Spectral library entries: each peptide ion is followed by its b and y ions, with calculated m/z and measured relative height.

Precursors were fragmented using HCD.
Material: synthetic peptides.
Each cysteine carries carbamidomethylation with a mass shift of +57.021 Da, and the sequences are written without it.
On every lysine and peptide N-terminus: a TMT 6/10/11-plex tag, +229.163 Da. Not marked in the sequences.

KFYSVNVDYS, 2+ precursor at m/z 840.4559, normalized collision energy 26
269.113, 0.03 [y2+]; 542.334, 0.06 [b5++]; 587.428, 0.02 [b1+]; 599.355, 0.31 [b6++]; 648.889, 0.25 [b7++]; 706.403, 1.00 [b8++]
734.497, 0.01 [b2+]; 787.935, 0.24 [b9++]; 897.560, 0.01 [b3+]; 984.592, 0.02 [b4+]; 1083.660, 0.03 [b5+]; 1197.703, 0.02 [b6+]
1411.799, 0.01 [b8+]

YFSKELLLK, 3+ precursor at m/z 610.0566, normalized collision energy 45
376.276, 1.00 [y1+]; 393.234, 0.72 [b1+]; 489.360, 0.56 [y2+]; 492.800, 0.09 [b4++]; 540.302, 0.38 [b2+]; 557.321, 0.67 [b5++]
602.444, 0.44 [y3+]; 613.863, 0.36 [b6++]; 627.334, 0.21 [b3+]; 644.934, 0.08 [y7++]; 670.405, 0.16 [b7++]; 715.528, 0.29 [y4+]
718.468, 0.11 [y8++]; 726.947, 0.05 [b8++]; 844.570, 0.17 [y5+]; 984.592, 0.04 [b4+]; 1113.635, 0.10 [b5+]; 1226.719, 0.08 [b6+]

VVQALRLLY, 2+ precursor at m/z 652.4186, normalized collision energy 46
182.081, 0.07 [y1+]; 295.165, 0.05 [y2+]; 329.239, 0.60 [b1+]; 428.307, 0.52 [b2+]; 448.798, 0.23 [b6++]; 505.340, 0.02 [b7++]
556.366, 0.97 [b3+]; 564.350, 0.10 [y4+]; 627.403, 1.00 [b4+]; 677.434, 0.04 [y5+]; 740.487, 0.31 [b5+]; 748.472, 0.07 [y6+]
876.530, 0.08 [y7+]; 975.599, 0.22 [y8+]

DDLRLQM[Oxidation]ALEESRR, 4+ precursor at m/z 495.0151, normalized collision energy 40
166.114, 0.02 [y2++]; 175.119, 0.26 [y1+]; 209.630, 0.42 [y3++]; 274.151, 0.16 [y4++]; 338.672, 0.02 [y5++]; 345.197, 0.18 [b1+]
365.208, 0.10 [b4++]; 395.214, 0.05 [y6++]; 418.252, 0.04 [y3+]; 421.750, 0.05 [b5++]; 430.733, 0.09 [y7++]; 460.224, 1.00 [b2+]
485.780, 0.18 [b6++]; 506.612, 0.03 [y12+++]; 547.295, 0.04 [y4+]; 559.297, 0.04 [b7++]; 573.308, 0.07 [b3+]; 594.816, 0.03 [b8++]
676.337, 0.03 [y5+]; 729.409, 0.02 [b4+]; 789.421, 0.01 [y6+]

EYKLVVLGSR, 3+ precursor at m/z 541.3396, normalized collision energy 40
175.119, 0.51 [y1+]; 262.151, 0.04 [y2+]; 319.172, 0.12 [y3+]; 359.213, 0.30 [b1+]; 432.257, 0.18 [y4+]; 440.271, 0.36 [b3++]
496.813, 0.68 [b4++]; 522.276, 0.09 [b2+]; 531.325, 0.26 [y5+]; 546.347, 1.00 [b5++]; 550.871, 0.08 [y8++]; 595.881, 0.59 [b6++]
630.393, 0.20 [y6+]; 632.403, 0.29 [y9++]; 652.423, 0.13 [b7++]; 680.934, 0.11 [b8++]; 724.450, 0.24 [b9++]; 743.477, 0.19 [y7+]
879.534, 0.03 [b3+]; 992.618, 0.03 [b4+]; 1091.687, 0.03 [b5+]; 1100.735, 0.01 [y8+]; 1190.755, 0.01 [b6+]

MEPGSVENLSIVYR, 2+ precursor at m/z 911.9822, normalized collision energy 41
175.119, 0.83 [y1+]; 338.182, 0.19 [y2+]; 361.211, 1.00 [b1+]; 437.251, 0.14 [y3+]; 490.253, 0.84 [b2+]; 550.335, 0.09 [y4+]
587.306, 0.04 [b3+]; 637.367, 0.11 [y5+]; 644.328, 0.13 [b4+]; 731.360, 0.37 [b5+]; 830.428, 0.22 [b6+]; 864.494, 0.16 [y7+]
959.471, 0.17 [b7+]; 993.536, 0.05 [y8+]; 1073.513, 0.14 [b8+]; 1092.605, 0.03 [y9+]; 1179.637, 0.02 [y10+]; 1186.598, 0.03 [b9+]
1236.658, 0.03 [y11+]; 1273.630, 0.03 [b10+]; 1333.711, 0.18 [y12+]; 1462.754, 0.01 [y13+]; 1648.845, 0.03 [b13+]

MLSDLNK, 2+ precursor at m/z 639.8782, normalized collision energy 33
361.211, 0.79 [b1+]; 376.276, 0.49 [y1+]; 474.295, 0.49 [b2+]; 490.319, 0.29 [y2+]; 561.327, 0.22 [b3+]; 603.403, 1.00 [y3+]
676.354, 0.97 [b4+]; 718.430, 0.22 [y4+]; 789.438, 0.20 [b5+]; 805.462, 0.47 [y5+]; 903.481, 0.16 [b6+]; 918.546, 0.45 [y6+]